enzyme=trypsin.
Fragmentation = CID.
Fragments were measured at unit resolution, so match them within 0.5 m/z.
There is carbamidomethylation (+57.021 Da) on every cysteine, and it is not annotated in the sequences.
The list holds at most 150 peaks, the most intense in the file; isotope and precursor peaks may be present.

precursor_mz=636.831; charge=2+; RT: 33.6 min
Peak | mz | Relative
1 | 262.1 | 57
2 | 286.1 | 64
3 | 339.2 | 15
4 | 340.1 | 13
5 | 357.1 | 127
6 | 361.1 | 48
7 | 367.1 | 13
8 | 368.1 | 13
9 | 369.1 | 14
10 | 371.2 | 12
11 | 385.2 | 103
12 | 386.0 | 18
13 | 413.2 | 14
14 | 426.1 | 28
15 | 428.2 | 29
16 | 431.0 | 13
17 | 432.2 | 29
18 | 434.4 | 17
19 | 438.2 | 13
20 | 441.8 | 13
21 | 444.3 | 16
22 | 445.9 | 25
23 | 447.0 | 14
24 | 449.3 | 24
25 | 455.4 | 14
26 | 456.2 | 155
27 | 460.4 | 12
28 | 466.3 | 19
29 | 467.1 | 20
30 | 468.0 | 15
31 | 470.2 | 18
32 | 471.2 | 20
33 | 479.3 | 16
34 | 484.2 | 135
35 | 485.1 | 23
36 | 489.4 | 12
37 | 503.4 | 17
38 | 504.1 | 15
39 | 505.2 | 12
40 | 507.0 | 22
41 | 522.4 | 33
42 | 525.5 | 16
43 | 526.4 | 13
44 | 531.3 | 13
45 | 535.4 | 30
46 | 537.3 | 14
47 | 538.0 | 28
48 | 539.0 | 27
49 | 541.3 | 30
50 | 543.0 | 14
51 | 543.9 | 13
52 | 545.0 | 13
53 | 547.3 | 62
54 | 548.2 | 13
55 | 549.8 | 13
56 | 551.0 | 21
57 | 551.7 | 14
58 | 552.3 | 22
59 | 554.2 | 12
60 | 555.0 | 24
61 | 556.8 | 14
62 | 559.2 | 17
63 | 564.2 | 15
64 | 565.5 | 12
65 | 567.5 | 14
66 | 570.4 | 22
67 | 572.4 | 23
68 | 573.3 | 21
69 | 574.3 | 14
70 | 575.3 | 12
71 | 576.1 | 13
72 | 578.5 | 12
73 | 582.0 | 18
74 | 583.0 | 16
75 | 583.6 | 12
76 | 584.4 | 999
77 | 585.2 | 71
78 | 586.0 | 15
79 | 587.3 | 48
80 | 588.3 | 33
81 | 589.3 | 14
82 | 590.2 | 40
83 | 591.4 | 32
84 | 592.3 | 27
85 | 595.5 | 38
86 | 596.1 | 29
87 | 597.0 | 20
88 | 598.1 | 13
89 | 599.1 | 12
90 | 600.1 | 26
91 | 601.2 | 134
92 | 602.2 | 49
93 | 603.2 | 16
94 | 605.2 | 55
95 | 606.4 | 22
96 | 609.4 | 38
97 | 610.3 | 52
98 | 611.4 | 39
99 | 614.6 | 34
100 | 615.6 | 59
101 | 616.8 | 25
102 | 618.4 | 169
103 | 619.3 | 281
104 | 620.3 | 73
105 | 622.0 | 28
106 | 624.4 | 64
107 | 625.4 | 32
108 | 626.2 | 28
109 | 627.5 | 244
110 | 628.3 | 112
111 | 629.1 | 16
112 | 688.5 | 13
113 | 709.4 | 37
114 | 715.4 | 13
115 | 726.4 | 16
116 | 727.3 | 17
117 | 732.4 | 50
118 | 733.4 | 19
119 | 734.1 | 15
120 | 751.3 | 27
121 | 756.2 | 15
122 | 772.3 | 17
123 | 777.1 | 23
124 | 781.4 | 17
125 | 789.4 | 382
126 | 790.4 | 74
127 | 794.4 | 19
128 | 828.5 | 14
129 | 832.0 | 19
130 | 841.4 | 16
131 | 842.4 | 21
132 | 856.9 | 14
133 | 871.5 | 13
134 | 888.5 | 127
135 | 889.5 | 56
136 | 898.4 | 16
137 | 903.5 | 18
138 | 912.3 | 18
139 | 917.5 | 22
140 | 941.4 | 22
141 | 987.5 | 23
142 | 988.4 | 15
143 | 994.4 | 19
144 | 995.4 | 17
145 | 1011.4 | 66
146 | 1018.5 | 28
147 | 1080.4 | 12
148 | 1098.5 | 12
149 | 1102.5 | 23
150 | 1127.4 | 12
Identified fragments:
  262.1 y2
  286.1 b3
  357.1 a4
  361.1 y3
  385.2 b4
  386.0 b4 isotope
  432.2 y4
  456.2 a5
  484.2 b5
  485.1 b5 isotope
  541.3 b6
  547.3 y5
  548.2 y5 isotope
  601.2 y6-17
  602.2 y6-17 isotope
  618.4 y6
  709.4 b8-17
  732.4 y7
  733.4 y7 isotope
  789.4 y8
  790.4 y8 isotope
  888.5 y9
  889.5 y9 isotope
  987.5 y10
  988.4 y10 isotope
  1011.4 b11
  1102.5 y11
Candidates:
* VADVVGNADAVSR, very strong, 99%
PTMs: none; Formula: C52H89N17O20; Calculated monoisotopic mass: 1271.6470 Da; Intensity explained: 33%; Backbone bonds with an ion: 10 of 12; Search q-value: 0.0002; Observed mass: 1271.647 Da; Stretches of unproven order: V1-A2, S12-R13